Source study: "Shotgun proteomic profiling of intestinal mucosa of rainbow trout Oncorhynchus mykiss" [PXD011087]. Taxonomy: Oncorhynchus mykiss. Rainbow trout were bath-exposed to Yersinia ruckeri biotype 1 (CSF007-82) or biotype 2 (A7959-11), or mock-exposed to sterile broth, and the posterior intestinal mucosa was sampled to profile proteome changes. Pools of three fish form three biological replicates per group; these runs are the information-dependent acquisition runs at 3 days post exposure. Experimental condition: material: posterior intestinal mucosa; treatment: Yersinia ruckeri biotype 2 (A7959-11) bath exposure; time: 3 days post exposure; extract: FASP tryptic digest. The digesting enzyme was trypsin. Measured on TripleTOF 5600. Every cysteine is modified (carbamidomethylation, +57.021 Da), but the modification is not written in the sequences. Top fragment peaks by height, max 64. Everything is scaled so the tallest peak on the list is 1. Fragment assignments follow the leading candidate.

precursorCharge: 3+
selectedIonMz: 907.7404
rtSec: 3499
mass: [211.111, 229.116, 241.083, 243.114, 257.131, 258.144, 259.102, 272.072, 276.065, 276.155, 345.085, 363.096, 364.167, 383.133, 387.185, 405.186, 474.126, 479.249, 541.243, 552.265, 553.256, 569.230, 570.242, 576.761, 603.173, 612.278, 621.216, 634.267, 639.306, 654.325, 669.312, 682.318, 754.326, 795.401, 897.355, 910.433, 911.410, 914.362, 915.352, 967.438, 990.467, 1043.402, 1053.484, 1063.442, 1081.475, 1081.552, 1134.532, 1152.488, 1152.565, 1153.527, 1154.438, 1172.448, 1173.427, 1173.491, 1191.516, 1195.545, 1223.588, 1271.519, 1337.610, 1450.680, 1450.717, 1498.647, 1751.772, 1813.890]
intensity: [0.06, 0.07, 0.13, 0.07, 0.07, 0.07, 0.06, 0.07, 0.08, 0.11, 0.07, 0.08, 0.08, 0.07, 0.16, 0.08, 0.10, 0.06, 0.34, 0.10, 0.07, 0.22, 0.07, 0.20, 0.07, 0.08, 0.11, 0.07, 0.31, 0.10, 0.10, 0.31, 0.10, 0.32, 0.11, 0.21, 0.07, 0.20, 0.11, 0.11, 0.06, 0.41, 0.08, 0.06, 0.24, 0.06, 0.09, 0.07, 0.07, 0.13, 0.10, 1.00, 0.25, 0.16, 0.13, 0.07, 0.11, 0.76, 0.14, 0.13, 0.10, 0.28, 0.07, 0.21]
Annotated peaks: {"276.155": "y2 +EK", "552.265": "y4 +FE", "639.306": "y5 +S", "754.326": "y6 +D", "914.362": "y7 +C", "1043.402": "y8 +E", "1172.448": "y9 +E", "1271.519": "y10 +V", "1498.647": "y12 +NL", "569.230": "b5", "682.318": "b6 +I", "795.401": "b7 +L", "910.433": "b8 +D", "967.438": "b9 +G", "1081.475": "b10 +N", "541.243": "b10^2", "576.761": "b11^2 +A", "1223.588": "b12 +A", "612.278": "b12^2", "1337.610": "b13 +N", "669.312": "b13^2", "1450.680": "b14 +L", "258.144": "y2-18", "387.185": "y3-18", "1154.438": "y9-18", "1134.532": "b11-18", "654.325": "a6", "229.116": "internal LD", "276.065": "internal CD", "345.085": "internal CDS-18", "363.096": "internal CDS"}
Best hit: SENTHILDGNAANLVEECDSFEEK
Match probability: 99%
Elemental formula: C112H173N31O46S | Error: +4.5 ppm | Share of listed intensity explained: 68% | Bond coverage: 17 of 23 | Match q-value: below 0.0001